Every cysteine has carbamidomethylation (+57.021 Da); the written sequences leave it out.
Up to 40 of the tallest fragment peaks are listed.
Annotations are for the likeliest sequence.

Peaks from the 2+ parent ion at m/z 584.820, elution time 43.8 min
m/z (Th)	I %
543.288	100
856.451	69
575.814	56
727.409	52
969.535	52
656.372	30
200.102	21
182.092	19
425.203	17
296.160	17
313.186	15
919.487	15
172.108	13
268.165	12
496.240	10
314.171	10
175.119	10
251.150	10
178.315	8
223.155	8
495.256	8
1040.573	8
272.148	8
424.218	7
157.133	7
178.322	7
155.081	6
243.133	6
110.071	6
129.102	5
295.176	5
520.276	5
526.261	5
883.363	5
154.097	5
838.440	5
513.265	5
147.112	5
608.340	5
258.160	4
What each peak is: -
Candidate: unknown
Observed mass: 1167.625 Da

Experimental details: The sample: organism: Homo sapiens; method: Orbitrap Fusion Lumos, trypsin digest, EThcD. Peptides were generated by digestion with trypsin. These are HCD spectra.